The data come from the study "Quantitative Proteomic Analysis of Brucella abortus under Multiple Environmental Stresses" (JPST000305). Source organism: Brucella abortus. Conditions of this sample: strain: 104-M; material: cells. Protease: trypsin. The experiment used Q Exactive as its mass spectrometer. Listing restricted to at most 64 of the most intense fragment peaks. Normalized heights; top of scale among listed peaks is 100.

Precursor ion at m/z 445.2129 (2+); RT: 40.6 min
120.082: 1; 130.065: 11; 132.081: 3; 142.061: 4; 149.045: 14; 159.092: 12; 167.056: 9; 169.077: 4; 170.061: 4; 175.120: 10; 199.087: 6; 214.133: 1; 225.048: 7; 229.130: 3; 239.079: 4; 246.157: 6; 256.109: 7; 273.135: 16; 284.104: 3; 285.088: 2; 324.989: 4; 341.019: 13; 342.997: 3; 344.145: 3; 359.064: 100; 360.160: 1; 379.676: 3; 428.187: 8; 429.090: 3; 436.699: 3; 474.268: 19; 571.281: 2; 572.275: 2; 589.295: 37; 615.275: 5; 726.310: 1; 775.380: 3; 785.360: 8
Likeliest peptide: NWDDLAR [99%]
Mods: none; Formula: C38H56N12O13; Mass error: +2.5 ppm; Cleavages seen: 5 of 6; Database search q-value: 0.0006; From protein: Hypothetical sulfate ABC transporter, sulfate-binding protein (BruAb1_1330, Q57CH1); Protein positions: 134-140; Species: Brucella abortus; Precursor neutral mass: 888.411 Da; Order taken from the database: D4-L5
Labelled peaks:
y5 589.30
y4 474.27
a2 273.14
W immonium 159.09
y1 175.12
y2 246.16
y6-NH3²⁺ 379.68
y6 775.38
y2-NH3 229.13
b2-NH3 284.10
DDL internal 344.15
precursor-NH3²⁺ 436.70
y5-H2O 571.28
y5-NH3 572.28